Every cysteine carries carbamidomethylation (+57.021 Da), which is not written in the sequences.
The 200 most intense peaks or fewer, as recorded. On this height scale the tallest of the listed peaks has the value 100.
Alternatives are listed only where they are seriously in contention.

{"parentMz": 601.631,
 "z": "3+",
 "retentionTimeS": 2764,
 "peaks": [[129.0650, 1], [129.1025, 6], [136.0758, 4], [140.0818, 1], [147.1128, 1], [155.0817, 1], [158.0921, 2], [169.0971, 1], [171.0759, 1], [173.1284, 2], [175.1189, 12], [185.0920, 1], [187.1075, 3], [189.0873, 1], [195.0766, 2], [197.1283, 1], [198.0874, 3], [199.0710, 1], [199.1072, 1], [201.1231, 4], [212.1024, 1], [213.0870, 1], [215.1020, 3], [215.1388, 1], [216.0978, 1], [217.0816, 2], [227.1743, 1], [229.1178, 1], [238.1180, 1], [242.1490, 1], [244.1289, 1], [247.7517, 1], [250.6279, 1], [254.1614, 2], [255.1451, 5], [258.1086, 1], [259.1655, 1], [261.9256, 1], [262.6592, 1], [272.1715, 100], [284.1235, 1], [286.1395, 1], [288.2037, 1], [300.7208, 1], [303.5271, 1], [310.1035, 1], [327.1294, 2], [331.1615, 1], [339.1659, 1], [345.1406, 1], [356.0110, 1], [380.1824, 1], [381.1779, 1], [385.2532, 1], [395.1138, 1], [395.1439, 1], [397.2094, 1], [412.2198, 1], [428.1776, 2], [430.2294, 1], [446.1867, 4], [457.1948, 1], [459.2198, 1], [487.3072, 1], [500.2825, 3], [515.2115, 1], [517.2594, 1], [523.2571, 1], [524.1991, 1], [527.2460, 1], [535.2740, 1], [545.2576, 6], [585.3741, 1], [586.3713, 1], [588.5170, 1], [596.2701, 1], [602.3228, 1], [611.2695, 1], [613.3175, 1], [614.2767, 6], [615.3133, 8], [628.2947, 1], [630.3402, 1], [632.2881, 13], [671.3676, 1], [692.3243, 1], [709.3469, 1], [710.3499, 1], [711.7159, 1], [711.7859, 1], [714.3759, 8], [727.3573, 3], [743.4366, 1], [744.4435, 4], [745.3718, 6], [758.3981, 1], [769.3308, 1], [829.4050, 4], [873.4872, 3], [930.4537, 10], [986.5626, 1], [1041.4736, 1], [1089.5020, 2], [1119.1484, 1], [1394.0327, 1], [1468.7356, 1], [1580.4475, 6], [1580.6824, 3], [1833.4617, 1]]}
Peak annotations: {"175.1189": "y1", "272.1715": "y2", "500.2825": "y4", "615.3133": "y5", "714.3759": "y6", "829.4050": "y7", "930.4537": "y8", "331.1615": "b3", "446.1867": "b4", "545.2576": "b5", "632.2881": "b6", "745.3718": "b7", "1089.5020": "b10", "158.0921": "y1-NH3", "254.1614": "y2-H2O", "255.1451": "y2-NH3", "428.1776": "b4-H2O", "527.2460": "b5-H2O", "614.2767": "b6-H2O", "727.3573": "b7-H2O", "517.2594": "a5", "169.0971": "int VS-H2O", "173.1284": "int SI-CO", "185.0920": "int DP-CO", "187.1075": "int VS", "189.0873": "int TD-CO", "199.0710": "int TD-H2O", "201.1231": "int SI", "213.0870": "int DP", "215.1020": "int DV", "217.0816": "int TD", "229.1178": "int DL", "242.1490": "int IQ", "244.1289": "int KD", "327.1294": "int QTD-H2O", "345.1406": "int QTD", "430.2294": "int SKDV"}
Likeliest peptide: N(+0.98)SKDVSIQTDVDLDPR, 98%
Elemental formula: C74H123N21O31
Share of listed intensity explained: 73%
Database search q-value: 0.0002
Precursor neutral mass: 1801.871 Da
Order not fixed by the main ion series: N1-K3, L13-D14

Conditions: The biological source of the sample is Schistosoma mansoni. Sample details: material: esophageal fragment; time: adult, 45 days after mouse infection. Proteolysis: trypsin.